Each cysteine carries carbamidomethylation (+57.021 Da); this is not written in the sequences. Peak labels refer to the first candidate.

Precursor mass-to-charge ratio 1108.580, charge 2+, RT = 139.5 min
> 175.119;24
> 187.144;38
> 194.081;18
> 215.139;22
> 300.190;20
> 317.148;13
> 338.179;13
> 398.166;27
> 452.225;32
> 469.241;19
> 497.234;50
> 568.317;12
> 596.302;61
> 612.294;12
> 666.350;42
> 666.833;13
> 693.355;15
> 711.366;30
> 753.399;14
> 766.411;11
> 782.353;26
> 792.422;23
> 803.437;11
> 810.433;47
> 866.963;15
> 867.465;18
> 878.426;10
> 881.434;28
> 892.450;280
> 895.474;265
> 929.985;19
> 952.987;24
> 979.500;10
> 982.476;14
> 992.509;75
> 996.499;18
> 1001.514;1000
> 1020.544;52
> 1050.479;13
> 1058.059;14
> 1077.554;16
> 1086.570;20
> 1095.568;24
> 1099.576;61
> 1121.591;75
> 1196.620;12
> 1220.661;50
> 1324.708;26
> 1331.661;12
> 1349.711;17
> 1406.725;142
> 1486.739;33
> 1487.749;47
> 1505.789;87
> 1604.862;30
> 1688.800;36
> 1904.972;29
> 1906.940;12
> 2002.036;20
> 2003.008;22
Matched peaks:
y1 +R	175.12
y2 +Y	338.18
y3 +N	452.23
y5 +TI	666.35
y7 +PE	892.45
y8 +K	1020.54
y9 +T	1121.59
y10 +V	1220.66
y11 +E	1349.71
y12 +G	1406.73
y13 +V	1505.79
y13++	753.40
y14 +V	1604.86
y15++ +Q	866.96
y16++ +G	895.47
y17 +N[+0.9840]	1904.97
y17++	952.99
y18 +P	2002.04
y18++	1001.51
y19++ +L	1058.06
b2 +TL	215.14
b6	612.29
b7 +V	711.37
b8 +V	810.43
b10 +GE	996.50
b11 +V	1095.57
b12 +T	1196.62
b13 +K	1324.71
y18-H2O++	992.51
b7-H2O	693.36
b8-H2O	792.42
b11-H2O	1077.55
a2	187.14
parent-H2O++	1099.58
internal PN[+0.9840]GQ	398.17
internal PN[+0.9840]GQV	497.23
internal PN[+0.9840]GQVV	596.30
y15++ M+1	867.47
Putative peptide: TLPN[+0.9840]GQVVGEVTKPETINYR, 0.99
Modified residues: deamidation on N4 | Monoisotopic mass: 2215.1485 Da | Backbone bonds with an ion: 17 of 19 | Neutral mass: 2215.145 Da

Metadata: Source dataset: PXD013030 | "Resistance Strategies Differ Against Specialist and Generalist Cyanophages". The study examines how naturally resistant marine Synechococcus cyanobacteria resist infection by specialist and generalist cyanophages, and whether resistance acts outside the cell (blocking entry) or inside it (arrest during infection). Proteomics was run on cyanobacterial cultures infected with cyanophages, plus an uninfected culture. The sample: organism: Synechococcus; treatment: cyanophage infection. The proteins underwent trypsin digestion. Instrument and fragmentation method: Q Exactive, HCD.